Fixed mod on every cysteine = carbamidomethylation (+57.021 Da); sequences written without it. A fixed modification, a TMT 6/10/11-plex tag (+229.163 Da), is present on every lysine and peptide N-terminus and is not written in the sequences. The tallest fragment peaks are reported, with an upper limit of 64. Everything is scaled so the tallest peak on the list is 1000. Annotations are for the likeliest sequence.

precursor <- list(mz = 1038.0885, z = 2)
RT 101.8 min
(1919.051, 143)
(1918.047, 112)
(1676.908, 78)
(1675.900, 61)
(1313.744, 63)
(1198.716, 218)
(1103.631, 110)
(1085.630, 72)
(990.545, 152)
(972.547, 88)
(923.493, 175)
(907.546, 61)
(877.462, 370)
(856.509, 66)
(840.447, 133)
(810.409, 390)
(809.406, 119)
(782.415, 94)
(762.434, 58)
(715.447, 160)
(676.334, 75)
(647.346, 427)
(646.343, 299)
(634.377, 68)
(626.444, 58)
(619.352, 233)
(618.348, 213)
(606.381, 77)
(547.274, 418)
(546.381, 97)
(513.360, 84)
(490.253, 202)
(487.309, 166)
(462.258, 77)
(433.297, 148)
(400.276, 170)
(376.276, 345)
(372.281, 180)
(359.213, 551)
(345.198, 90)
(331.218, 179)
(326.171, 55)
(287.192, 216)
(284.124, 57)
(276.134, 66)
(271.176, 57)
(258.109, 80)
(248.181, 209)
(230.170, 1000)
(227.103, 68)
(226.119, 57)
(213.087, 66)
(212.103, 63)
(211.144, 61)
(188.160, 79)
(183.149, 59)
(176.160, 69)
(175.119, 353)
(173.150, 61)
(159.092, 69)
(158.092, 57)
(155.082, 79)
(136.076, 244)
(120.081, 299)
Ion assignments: 120.081 -> imm(F); 158.092 -> y1-NH3; 175.119 -> y1; 230.170 -> whole tag; 271.176 -> y2-NH3; 287.192 -> b1; 372.281 -> a2; 400.276 -> b2; 487.309 -> b3; 606.381 -> a4; 634.377 -> b4; 715.447 -> y7; 762.434 -> b5; 877.462 -> b6; 972.547 -> y9; 990.545 -> b7; 1085.630 -> y10; 1103.631 -> b8; 1198.716 -> y11; 1313.744 -> y12; 1675.900 -> y15; 1676.908 -> y15 M+1
Suggested sequence: GLSFQDLIQEGSLGLIR
Conf.: 0.99
Close rivals: none
Mods: only the fixed ones | Mass error: -0.0 ppm | Bond coverage: 10 of 16

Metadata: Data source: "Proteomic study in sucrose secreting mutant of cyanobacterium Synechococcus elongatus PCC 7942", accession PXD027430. Origin (species): Synechococcus elongatus PCC 7942 = FACHB-805. Recorded for this sample: strain: PCC 7942. Peptides were produced with trypsin as the protease. Spectra were acquired on Q Exactive HF.